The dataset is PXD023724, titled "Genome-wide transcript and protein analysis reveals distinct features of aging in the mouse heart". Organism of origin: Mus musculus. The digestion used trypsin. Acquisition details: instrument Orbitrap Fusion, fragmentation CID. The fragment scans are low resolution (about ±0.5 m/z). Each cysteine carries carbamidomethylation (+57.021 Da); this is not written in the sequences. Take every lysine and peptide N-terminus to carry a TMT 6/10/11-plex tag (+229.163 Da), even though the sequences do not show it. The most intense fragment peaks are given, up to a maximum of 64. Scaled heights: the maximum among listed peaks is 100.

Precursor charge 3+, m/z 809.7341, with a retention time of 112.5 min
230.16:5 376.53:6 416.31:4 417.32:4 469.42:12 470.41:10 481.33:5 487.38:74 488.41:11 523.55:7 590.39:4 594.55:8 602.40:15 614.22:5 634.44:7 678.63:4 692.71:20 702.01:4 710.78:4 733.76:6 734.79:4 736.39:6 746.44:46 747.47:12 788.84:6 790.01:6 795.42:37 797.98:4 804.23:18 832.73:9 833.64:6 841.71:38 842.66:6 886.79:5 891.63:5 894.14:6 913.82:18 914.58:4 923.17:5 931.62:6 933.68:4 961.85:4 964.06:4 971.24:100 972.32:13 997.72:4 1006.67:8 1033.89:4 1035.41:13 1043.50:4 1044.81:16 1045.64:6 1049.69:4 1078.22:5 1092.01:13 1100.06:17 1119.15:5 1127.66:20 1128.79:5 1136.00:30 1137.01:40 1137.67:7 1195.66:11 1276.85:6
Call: WNTDNTLGTEITVEDQLAR and a sodium ion in place of a proton (+21.982 Da), position not fixed by the fragments
ID confidence: 40%
Other possibilities: other (60%)
Observed mass: 2426.180 Da
Interpreted peaks:
416.31: b1
469.42: y4-H2O
487.38: y4
488.41: y4 13C
602.40: y5
692.71: b10++
746.44: b4
747.47: b4 13C
832.73: y15-H2O++
841.71: y15++
913.82: b14++
931.62: y8
971.24: b15++
1006.67: y18++
1035.41: b16++
1044.81: y9
1045.64: y9 13C
1092.01: b17++
1195.66: y10